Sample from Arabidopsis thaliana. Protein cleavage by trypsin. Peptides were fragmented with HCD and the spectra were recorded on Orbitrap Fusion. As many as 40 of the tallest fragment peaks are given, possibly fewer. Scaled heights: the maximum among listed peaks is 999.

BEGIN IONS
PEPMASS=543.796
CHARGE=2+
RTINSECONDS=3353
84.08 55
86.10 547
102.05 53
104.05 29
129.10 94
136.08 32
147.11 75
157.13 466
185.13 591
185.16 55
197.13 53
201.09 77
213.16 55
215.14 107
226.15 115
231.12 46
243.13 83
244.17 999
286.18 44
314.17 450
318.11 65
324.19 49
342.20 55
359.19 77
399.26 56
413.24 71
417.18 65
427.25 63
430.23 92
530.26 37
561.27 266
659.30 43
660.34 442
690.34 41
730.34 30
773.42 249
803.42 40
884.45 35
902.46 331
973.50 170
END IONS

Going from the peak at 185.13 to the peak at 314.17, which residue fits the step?
gap=129.04; residue=glutamate (E); residue mass=129.04

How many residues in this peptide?
Length: 10 residues.

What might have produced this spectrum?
{"LAEIVMADPK": 0.99}

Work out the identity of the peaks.
147.11 = y1, 244.17 = y2, 359.19 = y3, 430.23 = y4, 561.27 = y5, 660.34 = y6, 773.42 = y7, 902.46 = y8, 973.50 = y9, 185.13 = b2, 314.17 = b3, 427.25 = b4, 129.10 = y1-H2O, 226.15 = y2-H2O, 884.45 = y8-H2O, 157.13 = a2, 286.18 = a3, 399.26 = a4, 185.16 = internal IV-CO, 201.09 = internal AE, 213.16 = internal IV, 215.14 = internal EI-CO, 231.12 = internal VM, 243.13 = internal EI, 318.11 = internal MAD, 324.19 = internal EIV-H2O, 342.20 = internal EIV, 413.24 = internal AEIV, 417.18 = internal VMAD, 84.08 = imm(K-NH3), 86.10 = imm(L/I), 102.05 = imm(E), 104.05 = imm(M)

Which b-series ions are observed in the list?
b2, b3 and b4.

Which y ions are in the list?
y1, y2, y3, y4, y5, y6, y7, y8 and y9.

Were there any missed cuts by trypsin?
None present.

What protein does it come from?
bZIP transcription factor 30 (BZIP30, Q9SIG8), residues 363 to 372 (other genes whose proteins hold it: 2).